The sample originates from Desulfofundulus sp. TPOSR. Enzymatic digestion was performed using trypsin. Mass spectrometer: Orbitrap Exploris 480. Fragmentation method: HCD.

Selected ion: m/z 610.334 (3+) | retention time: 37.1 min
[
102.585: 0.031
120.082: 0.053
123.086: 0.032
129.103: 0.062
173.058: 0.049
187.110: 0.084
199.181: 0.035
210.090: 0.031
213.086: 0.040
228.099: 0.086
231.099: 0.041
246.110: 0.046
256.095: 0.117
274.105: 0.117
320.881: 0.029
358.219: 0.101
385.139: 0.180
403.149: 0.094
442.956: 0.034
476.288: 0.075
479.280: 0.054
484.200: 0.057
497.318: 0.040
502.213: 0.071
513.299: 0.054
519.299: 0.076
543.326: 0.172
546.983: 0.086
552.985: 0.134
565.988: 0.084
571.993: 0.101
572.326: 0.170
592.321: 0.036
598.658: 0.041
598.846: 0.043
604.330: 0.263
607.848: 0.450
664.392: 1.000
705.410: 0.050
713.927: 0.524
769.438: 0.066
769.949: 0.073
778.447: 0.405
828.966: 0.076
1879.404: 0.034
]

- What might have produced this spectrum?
  * DGTEVIEKLEDRLVGR, very high

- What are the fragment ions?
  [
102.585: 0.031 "unknown"
120.082: 0.053 "unknown"
123.086: 0.032 "unknown"
129.103: 0.062 "unknown"
173.058: 0.049 "b2+"
187.110: 0.084 "unknown"
199.181: 0.035 "unknown"
210.090: 0.031 "unknown"
213.086: 0.040 "unknown"
228.099: 0.086 "unknown"
231.099: 0.041 "int(TE)"
246.110: 0.046 "a3+"
256.095: 0.117 "b3-H2O+"
274.105: 0.117 "b3+"
320.881: 0.029 "unknown"
358.219: 0.101 "y6++"
385.139: 0.180 "b4-H2O+"
403.149: 0.094 "b4+"
442.956: 0.034 "unknown"
476.288: 0.075 "unknown"
479.280: 0.054 "y8++"
484.200: 0.057 "b5-H2O+"
497.318: 0.040 "unknown"
502.213: 0.071 "b5+"
513.299: 0.054 "unknown"
519.299: 0.076 "y13+++"
543.326: 0.172 "y9++"
546.983: 0.086 "unknown"
552.985: 0.134 "y14+++"
565.988: 0.084 "unknown"
571.993: 0.101 "y15+++"
572.326: 0.170 "y15+++ isotope"
592.321: 0.036 "unknown"
598.658: 0.041 "unknown"
598.846: 0.043 "y10-H2O++"
604.330: 0.263 "parent-H2O+++"
607.848: 0.450 "y10++"
664.392: 1.000 "y11++"
705.410: 0.050 "y12-NH3++"
713.927: 0.524 "y12++"
769.438: 0.066 "y13-H2O++"
769.949: 0.073 "unknown"
778.447: 0.405 "y13++"
828.966: 0.076 "y14++"
1879.404: 0.034 "unknown"
]